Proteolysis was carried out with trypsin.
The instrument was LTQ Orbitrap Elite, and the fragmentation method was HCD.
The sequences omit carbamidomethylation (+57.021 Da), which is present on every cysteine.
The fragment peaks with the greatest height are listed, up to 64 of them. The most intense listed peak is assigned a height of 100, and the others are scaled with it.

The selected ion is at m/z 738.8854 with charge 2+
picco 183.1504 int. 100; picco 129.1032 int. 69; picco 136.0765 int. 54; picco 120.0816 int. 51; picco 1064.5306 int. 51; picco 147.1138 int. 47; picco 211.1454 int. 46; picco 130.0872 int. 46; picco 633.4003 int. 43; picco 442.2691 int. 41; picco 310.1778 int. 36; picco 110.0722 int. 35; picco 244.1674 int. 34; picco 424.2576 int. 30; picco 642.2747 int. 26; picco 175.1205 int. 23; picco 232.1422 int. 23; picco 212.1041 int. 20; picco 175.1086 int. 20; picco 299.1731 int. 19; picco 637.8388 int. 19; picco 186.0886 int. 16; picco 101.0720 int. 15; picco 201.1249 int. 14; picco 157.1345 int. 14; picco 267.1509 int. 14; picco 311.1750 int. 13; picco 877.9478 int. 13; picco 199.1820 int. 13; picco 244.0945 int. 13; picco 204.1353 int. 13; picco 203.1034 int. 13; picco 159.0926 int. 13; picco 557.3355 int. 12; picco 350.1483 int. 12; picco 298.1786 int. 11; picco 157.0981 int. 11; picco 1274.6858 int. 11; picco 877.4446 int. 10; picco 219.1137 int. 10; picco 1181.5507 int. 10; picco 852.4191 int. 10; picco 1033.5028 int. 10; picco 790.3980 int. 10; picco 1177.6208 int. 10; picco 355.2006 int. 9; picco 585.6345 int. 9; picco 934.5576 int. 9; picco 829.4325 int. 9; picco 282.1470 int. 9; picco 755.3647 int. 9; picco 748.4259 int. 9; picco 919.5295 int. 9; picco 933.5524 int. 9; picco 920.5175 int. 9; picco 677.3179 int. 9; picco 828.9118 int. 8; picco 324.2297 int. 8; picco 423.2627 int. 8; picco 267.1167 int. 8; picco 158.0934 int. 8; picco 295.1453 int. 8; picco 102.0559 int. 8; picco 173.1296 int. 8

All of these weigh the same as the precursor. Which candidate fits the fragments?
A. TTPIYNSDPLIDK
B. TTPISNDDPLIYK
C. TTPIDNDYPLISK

Candidate B, TTPISNDDPLIYK.

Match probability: 0.99
Ions assigned: 129.1032 y1-H2O; 136.0765 imm Y; 1064.5306 y9; 147.1138 y1; 130.0872 y1-NH3; 633.4003 y5; 310.1778 y2; 642.2747 PISNDD internal; 175.1086 a2; 637.8388 y11 2+; 203.1034 b2; 298.1786 PIS internal; 1177.6208 y10; 282.1470 b3-H2O; 748.4259 y6; 324.2297 PLI internal; 423.2627 y3